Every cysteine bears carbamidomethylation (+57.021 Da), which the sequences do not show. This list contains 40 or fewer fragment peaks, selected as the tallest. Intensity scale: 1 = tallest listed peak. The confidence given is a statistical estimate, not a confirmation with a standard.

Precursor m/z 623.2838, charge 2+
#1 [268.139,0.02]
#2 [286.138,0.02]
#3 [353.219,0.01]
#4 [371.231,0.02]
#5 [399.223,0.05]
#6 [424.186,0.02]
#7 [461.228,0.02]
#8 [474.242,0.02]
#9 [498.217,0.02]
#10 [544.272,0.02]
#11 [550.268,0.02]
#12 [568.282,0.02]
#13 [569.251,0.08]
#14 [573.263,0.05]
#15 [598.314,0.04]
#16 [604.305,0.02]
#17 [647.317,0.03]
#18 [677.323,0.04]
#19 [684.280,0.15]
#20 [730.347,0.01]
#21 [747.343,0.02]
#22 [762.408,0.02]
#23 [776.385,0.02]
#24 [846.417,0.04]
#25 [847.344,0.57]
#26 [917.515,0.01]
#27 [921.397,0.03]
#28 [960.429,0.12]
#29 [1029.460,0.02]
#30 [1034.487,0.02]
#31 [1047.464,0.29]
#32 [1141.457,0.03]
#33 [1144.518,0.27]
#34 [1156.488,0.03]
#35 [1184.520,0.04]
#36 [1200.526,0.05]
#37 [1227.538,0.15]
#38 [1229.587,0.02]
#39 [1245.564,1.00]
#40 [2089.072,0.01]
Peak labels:
m/z 498.22: y3+ +YCR
m/z 569.25: y4+ +A
m/z 684.28: y5+ +D
m/z 847.34: y6+ +Y
m/z 960.43: y7+ +I
m/z 1047.46: y8+ +S
m/z 1144.52: y9+ +P
m/z 286.14: b3+ +TPS
m/z 399.22: b4+ +I
m/z 677.32: b6+ +YD
m/z 1029.46: y8-H2O+
m/z 544.27: b5-H2O+
m/z 730.35: b7-H2O+
m/z 371.23: a4+
m/z 1245.56: prec+
Top candidate: TPSIYDAYCR, 0.99
Formula: C54H80N14O18S
Matched intensity: 78%
Observed mass: 1244.553 Da
Order taken from the database: Y8-R10

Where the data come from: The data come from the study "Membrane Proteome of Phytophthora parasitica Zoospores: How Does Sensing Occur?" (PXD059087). Organism: Phytophthora nicotianae. Sample details: material: zoospore flagella membrane fraction; time: zoospore stage; medium: V8 liquid medium, then 2% water agar for 7 days, zoospores released in water; extract: membrane-enriched (Mem-PER), SDS-PAGE gel band in-gel tryptic digest. Cleaved with trypsin. The spectra were recorded on timsTOF Pro.